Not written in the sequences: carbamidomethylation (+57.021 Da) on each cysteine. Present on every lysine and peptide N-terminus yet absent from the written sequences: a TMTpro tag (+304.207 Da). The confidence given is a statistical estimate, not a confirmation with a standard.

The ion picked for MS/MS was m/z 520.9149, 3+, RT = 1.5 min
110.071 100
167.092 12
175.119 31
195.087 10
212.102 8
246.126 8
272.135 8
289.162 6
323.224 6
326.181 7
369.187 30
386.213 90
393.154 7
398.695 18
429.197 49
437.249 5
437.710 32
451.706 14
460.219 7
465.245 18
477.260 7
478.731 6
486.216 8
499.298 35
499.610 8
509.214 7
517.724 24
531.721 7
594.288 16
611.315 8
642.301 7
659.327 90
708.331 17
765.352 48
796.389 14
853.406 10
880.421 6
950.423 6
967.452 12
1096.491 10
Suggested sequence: CENGHCIPNR
Estimated probability: 0.99
Mods: only the fixed ones
Elemental formula: C56[13C]7H102N20[15N]2O20S2
Precursor error: -1.9 ppm
Backbone bonds with an ion: 9 of 9
Source protein: Sortilin-related receptor (SORL1, Q92673)
Protein's organism: Homo sapiens
Precursor neutral mass: 1559.723 Da
Fragment assignments: 110.071 H immonium; 659.327 y5; 386.213 y3; 765.352 b4; 499.298 y4; 175.119 y1; 369.187 y3-NH3; 398.695 y6 2+; 465.245 b1; 708.331 b3; 594.288 b2; 451.706 b5 2+; 796.389 y6; 167.092 int(GH-CO); 967.452 y8; 195.087 int(GH); 1096.491 y9; 853.406 y7; 272.135 y2-NH3; 212.102 int(PN); 642.301 y5-NH3; 531.721 b6 2+; 289.162 y2; 950.423 y8-NH3; 437.249 a1

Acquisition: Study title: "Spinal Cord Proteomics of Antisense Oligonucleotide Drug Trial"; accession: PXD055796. Sample organism: Homo sapiens. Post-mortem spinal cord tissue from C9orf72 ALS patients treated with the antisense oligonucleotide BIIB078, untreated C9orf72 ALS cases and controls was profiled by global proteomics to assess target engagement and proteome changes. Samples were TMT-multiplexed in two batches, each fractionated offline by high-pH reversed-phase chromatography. For digestion, trypsin was used. The fragmentation method was HCD, and the measurements were made on Orbitrap Astral.